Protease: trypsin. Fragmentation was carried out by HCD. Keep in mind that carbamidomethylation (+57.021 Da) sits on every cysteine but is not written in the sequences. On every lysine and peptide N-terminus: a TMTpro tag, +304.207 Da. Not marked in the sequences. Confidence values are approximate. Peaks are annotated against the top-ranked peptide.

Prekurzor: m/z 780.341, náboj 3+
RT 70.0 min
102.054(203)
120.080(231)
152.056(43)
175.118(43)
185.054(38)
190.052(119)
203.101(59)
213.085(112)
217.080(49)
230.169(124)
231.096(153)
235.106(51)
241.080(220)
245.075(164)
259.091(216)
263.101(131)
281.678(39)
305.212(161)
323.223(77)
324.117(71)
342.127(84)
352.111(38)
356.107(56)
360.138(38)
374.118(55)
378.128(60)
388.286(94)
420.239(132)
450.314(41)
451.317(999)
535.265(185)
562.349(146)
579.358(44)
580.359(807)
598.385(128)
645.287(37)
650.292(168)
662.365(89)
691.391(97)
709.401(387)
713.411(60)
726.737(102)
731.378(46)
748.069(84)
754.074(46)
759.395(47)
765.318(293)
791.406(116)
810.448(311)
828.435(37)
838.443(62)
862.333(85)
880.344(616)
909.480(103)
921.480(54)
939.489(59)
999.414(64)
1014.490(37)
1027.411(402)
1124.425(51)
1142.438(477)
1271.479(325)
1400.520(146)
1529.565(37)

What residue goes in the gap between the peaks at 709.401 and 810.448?
Peak-to-peak difference 101.047; matches threonine (T), residue mass 101.048.

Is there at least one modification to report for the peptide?
None.

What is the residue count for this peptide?
14 amino acid residues.

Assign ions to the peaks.
  451.317 y1+ +K
  580.359 y2+ +E
  709.401 y3+ +E
  810.448 y4+ +T
  939.489 y5+ +E
  420.239 b1+ +D
  535.265 b2+ +D
  650.292 b3+ +D
  765.318 b4+ +D
  880.344 b5+ +D
  1027.411 b6+ +F
  1142.438 b7+ +D
  1271.479 b8+ +E
  1400.520 b9+ +E
  1529.565 b10+ +E
  562.349 y2-H2O+
  281.678 y2-H2O++
  691.391 y3-H2O+
  921.480 y5-H2O+
  862.333 b5-H2O+
  1124.425 b7-H2O+
  999.414 a6+
  203.101 int ET-CO
  213.085 int ET-H2O
  217.080 int DE-CO
  231.096 int ET
  235.106 int DF-CO
  241.080 int EE-H2O
  245.075 int DE
  259.091 int EE
  263.101 int DF
  342.127 int EET-H2O
  356.107 int DEE-H2O
  360.138 int EET
  374.118 int DEE
  378.128 int DDF
  102.054 Imm-E
  120.080 Imm-F
  305.212 whole tag

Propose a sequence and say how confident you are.
DDDDDFDEEETEEK [99%]

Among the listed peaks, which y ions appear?
y1, y2, y3, y4 and y5.

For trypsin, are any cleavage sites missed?
Count: 0.

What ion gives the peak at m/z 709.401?
That peak, m/z 709.401, is y3+: the last 3 residues (EEK), charge 1+.

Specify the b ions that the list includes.
b1, b2, b3, b4, b5, b6, b7, b8, b9 and b10.